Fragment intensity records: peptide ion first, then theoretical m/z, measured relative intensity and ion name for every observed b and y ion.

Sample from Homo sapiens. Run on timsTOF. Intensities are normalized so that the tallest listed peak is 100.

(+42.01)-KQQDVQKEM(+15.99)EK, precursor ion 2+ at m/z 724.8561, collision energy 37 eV
[276.155, 50%] [y2];[423.191, 64%] [y3];[641.325, 70%] [b5];
[680.328, 27%] [y5];[769.384, 100%] [b6];[808.387, 38%] [y6];
[1173.557, 80%] [b9]

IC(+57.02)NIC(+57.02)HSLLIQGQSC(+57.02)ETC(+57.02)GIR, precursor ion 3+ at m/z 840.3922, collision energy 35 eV
[274.122, 81%] [b2];[288.203, 76%] [y2];[368.176, 50%] [y6 2+];
[388.165, 20%] [b3];[443.189, 59%] [b7 2+];[448.192, 66%] [y7 2+];
[499.731, 61%] [b8 2+];[501.249, 60%] [b4];[555.737, 57%] [y9 2+];
[556.273, 59%] [b9 2+];[584.248, 62%] [y10 2+];[606.303, 27%] [y5];
[612.815, 80%] [b10 2+];[648.277, 62%] [y11 2+];[676.844, 100%] [b11 2+];
[704.819, 60%] [y12 2+];[705.355, 65%] [b12 2+];[735.345, 65%] [y6];
[761.361, 85%] [y13 2+];[769.384, 44%] [b13 2+];[812.900, 70%] [b14 2+];
[885.371, 33%] [b7];[895.376, 62%] [y7];[982.408, 52%] [y8];
[998.455, 52%] [b8];[1007.961, 61%] [b17 2+];[1009.964, 15%] [y17 2+];
[1066.506, 92%] [y18 2+];[1110.467, 39%] [y9];[1111.539, 48%] [b9];
[1116.487, 53%] [b19 2+];[1123.527, 66%] [y19 2+];[1167.488, 75%] [y10];
[1224.623, 34%] [b10];[1352.681, 14%] [b11];[1408.631, 34%] [y12]

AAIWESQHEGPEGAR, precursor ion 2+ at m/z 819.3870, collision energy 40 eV
[529.273, 46%] [y5];[586.294, 100%] [y6];[715.337, 85%] [y7];
[852.396, 93%] [y8];[1067.486, 91%] [y10];[1109.501, 94%] [b10];
[1206.554, 56%] [b11]

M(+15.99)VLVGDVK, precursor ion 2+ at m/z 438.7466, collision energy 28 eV
[360.195, 53%] [b3];[361.208, 50%] [y3];[418.230, 44%] [y4];
[517.298, 83%] [y5];[630.382, 100%] [y6];[729.451, 53%] [y7]

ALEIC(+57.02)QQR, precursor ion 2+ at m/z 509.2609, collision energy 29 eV
[185.128, 12%] [b2];[303.178, 3%] [y2];[314.171, 27%] [b3];
[431.236, 23%] [y3];[591.267, 100%] [y4];[704.351, 45%] [y5];
[833.393, 33%] [y6];[843.403, 9%] [b7];[946.477, 20%] [y7]

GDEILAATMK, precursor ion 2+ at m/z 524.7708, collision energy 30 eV
[278.153, 100%] [y2];[379.201, 44%] [y3];[450.238, 45%] [y4];
[634.359, 67%] [y6];[670.341, 52%] [b7];[747.443, 73%] [y7]

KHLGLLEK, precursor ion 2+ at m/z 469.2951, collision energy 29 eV
[266.161, 54%] [b2];[379.245, 33%] [b3];[389.239, 100%] [y3];
[436.267, 66%] [b4];[549.351, 75%] [b5];[559.345, 48%] [y5];
[662.435, 45%] [b6];[672.429, 39%] [y6];[791.477, 43%] [b7];
[809.488, 43%] [y7]